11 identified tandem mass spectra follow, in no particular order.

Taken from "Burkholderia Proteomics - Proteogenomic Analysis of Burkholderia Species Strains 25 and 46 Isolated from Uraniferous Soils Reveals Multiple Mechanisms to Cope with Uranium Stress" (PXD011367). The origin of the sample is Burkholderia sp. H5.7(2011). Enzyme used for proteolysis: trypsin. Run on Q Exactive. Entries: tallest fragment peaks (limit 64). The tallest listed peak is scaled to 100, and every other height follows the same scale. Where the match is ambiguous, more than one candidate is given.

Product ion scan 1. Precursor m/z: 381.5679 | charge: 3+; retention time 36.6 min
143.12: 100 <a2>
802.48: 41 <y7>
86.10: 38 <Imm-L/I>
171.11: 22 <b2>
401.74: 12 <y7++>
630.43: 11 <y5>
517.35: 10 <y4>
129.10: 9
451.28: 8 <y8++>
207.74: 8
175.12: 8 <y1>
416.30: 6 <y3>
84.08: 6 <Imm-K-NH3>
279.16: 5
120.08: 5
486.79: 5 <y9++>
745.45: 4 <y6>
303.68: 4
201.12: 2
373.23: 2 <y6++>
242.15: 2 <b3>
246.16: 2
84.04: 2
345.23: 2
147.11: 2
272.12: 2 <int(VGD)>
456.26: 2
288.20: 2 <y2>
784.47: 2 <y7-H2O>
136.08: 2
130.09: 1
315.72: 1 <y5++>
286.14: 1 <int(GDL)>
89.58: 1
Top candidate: GIAVGDLTKLR [99%]
Modifications: none
Elemental formula: C50H91N15O15
Calculated monoisotopic mass: 1141.6819 Da
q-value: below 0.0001
Neutral mass: 1141.682 Da
Order not shown by the fragments: G1-I2

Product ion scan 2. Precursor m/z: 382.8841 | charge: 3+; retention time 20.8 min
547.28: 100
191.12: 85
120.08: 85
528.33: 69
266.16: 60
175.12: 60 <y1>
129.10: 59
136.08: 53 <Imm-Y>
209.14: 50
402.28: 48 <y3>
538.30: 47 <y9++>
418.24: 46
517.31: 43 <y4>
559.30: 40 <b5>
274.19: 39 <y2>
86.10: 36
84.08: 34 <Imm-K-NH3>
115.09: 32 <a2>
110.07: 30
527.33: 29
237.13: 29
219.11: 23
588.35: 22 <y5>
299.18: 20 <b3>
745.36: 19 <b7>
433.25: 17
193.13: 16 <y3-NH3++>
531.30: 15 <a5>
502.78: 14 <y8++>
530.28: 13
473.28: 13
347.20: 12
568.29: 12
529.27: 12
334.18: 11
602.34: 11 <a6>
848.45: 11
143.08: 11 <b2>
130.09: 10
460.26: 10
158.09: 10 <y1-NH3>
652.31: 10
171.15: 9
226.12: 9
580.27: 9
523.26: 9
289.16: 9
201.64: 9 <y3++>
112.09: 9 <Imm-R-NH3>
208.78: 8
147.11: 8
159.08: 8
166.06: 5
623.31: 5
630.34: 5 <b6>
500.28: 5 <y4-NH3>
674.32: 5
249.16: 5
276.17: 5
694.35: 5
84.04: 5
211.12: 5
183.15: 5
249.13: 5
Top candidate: AARPYADKVR [99%]
Modifications: none
Elemental formula: C50H83N17O14
Calculated monoisotopic mass: 1145.6305 Da
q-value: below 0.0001
Neutral mass: 1145.630 Da
Order not shown by the fragments: P4-Y5

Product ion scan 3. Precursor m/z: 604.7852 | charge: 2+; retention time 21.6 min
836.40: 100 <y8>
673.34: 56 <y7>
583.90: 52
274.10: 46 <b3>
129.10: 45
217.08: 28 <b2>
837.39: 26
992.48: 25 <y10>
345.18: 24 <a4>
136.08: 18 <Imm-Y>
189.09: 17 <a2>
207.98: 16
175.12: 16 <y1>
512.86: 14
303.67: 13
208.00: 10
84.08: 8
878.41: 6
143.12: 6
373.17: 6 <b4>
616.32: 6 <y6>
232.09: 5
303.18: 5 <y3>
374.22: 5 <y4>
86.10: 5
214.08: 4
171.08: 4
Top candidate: SEGVYGNQAAGR [99%]
Modifications: none
Elemental formula: C49H77N17O19
Calculated monoisotopic mass: 1207.5582 Da
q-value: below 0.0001
Neutral mass: 1207.556 Da
Order not shown by the fragments: S1-E2, N7-Q8, A10-G11

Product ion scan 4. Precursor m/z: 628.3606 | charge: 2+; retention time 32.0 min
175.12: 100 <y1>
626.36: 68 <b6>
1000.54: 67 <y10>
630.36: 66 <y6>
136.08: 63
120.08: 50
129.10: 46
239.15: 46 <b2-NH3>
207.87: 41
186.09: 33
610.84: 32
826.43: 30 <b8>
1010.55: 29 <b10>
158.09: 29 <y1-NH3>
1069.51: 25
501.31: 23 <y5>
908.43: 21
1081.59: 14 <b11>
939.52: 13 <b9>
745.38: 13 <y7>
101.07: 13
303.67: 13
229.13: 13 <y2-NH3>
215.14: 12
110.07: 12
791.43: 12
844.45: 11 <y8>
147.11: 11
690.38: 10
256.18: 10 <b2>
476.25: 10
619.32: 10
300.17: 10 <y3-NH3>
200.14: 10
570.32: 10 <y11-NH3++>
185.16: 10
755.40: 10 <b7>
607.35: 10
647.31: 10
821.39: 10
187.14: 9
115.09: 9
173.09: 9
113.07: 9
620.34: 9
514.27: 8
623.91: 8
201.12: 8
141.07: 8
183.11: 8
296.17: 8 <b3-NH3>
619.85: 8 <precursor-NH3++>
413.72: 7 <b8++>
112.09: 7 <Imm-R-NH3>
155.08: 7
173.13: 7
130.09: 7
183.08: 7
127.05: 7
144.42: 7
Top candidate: VRGVVDEALAAR [99%]
Modifications: none
Elemental formula: C53H94N18O17
Calculated monoisotopic mass: 1254.7044 Da
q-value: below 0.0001
Neutral mass: 1254.707 Da
Order not shown by the fragments: V1-R2, G3-V4

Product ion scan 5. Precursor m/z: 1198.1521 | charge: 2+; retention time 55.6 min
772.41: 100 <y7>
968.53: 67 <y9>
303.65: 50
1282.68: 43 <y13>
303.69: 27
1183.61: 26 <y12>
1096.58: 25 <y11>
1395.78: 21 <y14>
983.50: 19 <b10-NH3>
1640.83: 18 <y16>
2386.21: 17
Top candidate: AVGLETALNMIVSGAPVPSEQLAK [90%]
Modifications: none
Elemental formula: C105H179N27O34S
Calculated monoisotopic mass: 2394.2828 Da
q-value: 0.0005
Neutral mass: 2394.290 Da
Order not shown by the fragments: A1-L8, N9-M10, G14-A15, P16-V17, P18-K24

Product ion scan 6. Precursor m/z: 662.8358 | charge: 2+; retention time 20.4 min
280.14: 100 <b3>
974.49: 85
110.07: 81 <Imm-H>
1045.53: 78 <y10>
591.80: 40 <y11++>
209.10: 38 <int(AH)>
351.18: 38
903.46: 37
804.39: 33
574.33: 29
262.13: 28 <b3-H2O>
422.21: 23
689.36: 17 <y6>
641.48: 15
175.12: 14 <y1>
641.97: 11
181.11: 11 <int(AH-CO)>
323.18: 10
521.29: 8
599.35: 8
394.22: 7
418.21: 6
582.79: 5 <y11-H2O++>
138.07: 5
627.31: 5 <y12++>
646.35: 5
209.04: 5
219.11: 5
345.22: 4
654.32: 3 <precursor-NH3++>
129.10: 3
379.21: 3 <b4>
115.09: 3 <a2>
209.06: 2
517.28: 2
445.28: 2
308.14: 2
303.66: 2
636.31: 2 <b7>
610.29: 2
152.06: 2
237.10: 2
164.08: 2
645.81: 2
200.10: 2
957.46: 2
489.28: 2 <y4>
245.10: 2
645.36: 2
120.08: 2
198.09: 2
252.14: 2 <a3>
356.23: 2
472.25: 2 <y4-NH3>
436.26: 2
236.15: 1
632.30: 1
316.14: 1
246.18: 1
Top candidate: AAHVDAAAEKGER [99%]
Modifications: none
Elemental formula: C54H89N19O20
Calculated monoisotopic mass: 1323.6531 Da
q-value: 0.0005
From protein: Ribonuclease 3 (rnc, A0A8I1B4S9)
Neutral mass: 1323.657 Da
Order not shown by the fragments: D5-A7, A8-E9, K10-E12

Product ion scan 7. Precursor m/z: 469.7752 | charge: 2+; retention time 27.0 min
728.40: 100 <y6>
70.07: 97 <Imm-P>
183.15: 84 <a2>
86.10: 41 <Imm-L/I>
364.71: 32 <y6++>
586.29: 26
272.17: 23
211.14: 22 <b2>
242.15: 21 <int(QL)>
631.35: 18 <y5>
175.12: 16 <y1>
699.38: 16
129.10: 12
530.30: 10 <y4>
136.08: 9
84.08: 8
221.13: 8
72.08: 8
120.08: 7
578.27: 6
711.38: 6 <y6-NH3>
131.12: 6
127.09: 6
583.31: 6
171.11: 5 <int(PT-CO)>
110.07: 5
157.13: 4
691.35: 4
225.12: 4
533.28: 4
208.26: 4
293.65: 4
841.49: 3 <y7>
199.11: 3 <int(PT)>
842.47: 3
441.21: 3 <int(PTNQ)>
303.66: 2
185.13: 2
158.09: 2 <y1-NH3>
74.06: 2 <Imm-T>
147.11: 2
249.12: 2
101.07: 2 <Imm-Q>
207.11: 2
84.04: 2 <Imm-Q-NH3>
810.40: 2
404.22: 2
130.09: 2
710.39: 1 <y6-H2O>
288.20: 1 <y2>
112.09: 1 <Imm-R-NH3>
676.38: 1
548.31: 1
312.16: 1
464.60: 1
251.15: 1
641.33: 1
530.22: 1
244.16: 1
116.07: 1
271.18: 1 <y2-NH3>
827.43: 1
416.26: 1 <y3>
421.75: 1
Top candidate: PLPTNQLR [99%]
Modifications: none
Elemental formula: C41H71N13O12
Calculated monoisotopic mass: 937.5345 Da
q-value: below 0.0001
Neutral mass: 937.536 Da
Order not shown by the fragments: none

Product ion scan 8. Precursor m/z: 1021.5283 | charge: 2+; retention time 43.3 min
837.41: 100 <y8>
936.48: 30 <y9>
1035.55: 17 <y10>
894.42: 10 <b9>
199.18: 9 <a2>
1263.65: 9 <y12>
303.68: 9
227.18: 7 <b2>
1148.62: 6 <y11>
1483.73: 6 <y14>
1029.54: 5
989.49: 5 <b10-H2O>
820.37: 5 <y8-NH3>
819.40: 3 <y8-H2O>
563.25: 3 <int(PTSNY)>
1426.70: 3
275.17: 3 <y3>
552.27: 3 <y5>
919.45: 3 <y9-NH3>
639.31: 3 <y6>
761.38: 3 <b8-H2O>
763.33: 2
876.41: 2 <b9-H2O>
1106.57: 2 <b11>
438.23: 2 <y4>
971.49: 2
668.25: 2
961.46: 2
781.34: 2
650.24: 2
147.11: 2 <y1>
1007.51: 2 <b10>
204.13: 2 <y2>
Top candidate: LLTGSSGYDIVVPTSNYAGK [99%]
Modifications: none
Elemental formula: C91H144N22O31
Calculated monoisotopic mass: 2041.0368 Da
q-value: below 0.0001
Neutral mass: 2041.042 Da
Order not shown by the fragments: T3-S6, G7-Y8, P13-T14

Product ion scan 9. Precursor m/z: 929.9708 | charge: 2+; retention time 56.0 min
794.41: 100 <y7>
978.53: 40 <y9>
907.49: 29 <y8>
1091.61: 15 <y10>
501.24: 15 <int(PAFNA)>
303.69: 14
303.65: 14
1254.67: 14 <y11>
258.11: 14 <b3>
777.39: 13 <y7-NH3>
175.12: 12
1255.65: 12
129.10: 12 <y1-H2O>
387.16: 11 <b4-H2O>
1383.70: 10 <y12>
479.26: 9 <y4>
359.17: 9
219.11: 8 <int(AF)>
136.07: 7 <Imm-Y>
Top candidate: EGAFAEYLAIPAFNAFK [90%]
Modifications: none
Elemental formula: C90H127N19O24
Calculated monoisotopic mass: 1857.9301 Da
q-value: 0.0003
Neutral mass: 1857.927 Da
Order not shown by the fragments: E1-A3, F4-A5, P11-F13, N14-K17

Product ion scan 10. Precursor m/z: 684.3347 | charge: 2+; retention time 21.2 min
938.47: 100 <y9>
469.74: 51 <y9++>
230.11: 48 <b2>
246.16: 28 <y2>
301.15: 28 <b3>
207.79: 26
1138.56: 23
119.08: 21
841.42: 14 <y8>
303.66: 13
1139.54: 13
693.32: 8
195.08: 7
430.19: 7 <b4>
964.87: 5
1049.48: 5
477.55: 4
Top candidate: TQAEPPASQPDAR [90%]
Modifications: none
Elemental formula: C56H90N18O22
Calculated monoisotopic mass: 1366.6477 Da
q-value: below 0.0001
Neutral mass: 1366.655 Da
Order not shown by the fragments: T1-Q2, P6-D11, A12-R13

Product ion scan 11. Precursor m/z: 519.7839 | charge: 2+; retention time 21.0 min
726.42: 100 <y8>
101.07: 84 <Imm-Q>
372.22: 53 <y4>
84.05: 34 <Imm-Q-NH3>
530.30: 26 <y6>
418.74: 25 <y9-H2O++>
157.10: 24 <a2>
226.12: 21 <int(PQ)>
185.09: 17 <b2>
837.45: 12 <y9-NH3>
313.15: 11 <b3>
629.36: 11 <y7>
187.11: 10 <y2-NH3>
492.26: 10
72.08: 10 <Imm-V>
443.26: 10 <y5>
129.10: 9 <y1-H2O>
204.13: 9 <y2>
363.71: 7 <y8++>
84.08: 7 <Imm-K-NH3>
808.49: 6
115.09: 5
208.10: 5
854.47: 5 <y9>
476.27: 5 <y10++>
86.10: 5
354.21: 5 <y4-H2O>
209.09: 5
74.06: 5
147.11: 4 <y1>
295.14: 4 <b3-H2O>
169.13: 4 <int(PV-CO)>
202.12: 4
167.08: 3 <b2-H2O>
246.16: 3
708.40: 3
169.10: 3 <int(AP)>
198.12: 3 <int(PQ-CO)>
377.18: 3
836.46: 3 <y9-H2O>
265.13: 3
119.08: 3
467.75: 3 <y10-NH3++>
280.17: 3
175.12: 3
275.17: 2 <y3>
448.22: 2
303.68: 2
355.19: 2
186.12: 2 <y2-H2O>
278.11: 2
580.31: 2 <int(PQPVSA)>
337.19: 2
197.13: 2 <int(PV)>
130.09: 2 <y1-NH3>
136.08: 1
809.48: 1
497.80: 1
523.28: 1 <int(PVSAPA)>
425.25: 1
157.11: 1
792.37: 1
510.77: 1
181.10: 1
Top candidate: SPQPVSAPAGK [99%]
Modifications: none
Elemental formula: C45H75N13O15
Calculated monoisotopic mass: 1037.5506 Da
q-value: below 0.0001
Neutral mass: 1037.553 Da
Order not shown by the fragments: none